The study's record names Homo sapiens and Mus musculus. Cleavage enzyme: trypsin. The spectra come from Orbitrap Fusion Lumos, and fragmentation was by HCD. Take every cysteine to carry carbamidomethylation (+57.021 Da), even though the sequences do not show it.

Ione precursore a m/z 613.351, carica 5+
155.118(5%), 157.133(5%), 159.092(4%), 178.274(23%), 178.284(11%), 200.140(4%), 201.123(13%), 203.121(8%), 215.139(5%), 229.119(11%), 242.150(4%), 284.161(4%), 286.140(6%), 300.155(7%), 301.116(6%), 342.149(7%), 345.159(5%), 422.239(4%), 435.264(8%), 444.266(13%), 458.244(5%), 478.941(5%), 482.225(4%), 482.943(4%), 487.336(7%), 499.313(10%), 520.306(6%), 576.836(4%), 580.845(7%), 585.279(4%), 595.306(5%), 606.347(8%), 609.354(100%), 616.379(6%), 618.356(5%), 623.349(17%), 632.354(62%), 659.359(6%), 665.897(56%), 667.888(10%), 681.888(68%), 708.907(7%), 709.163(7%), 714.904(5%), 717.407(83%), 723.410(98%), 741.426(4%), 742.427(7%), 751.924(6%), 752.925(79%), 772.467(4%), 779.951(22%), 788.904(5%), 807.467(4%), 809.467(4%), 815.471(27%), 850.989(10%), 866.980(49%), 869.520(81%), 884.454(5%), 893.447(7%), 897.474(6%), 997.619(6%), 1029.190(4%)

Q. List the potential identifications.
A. VMNILHRIASQVAALDLGYKPGVEAIRK
Confidence in the match: confident, 99%

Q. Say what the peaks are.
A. y4 (487.336), y5 (616.379), y7 (772.467), y8 (869.520), y8^2 (435.264), y9 (997.619), y9^2 (499.313), y10^2 (580.845), y11^2 (609.354), y12^2 (665.897), y12^3 (444.266), y13^2 (723.410), y14^2 (779.951), y14^3 (520.306), y15^2 (815.471), y16^2 (850.989), b3 (345.159), b4 (458.244), b11^2 (632.354), b12^2 (681.888), b13^2 (717.407), b14^2 (752.925), b15^2 (809.467), b16^2 (866.980), y3-NH3^2 (200.140), b11-H2O^2 (623.349), a2 (203.121), LD-CO internal (201.123), LD internal (229.119), VAA internal (242.150), DLG internal (286.140), ALD internal (300.155)

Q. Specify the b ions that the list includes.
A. b3, b4, b11, b12, b13, b14, b15 and b16.

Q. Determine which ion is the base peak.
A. That peak, m/z 609.354, is y11^2: the last 11 residues (GYKPGVEAIRK), charge 2+.

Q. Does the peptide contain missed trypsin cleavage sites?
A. The peptide has 2, after R7 and R27.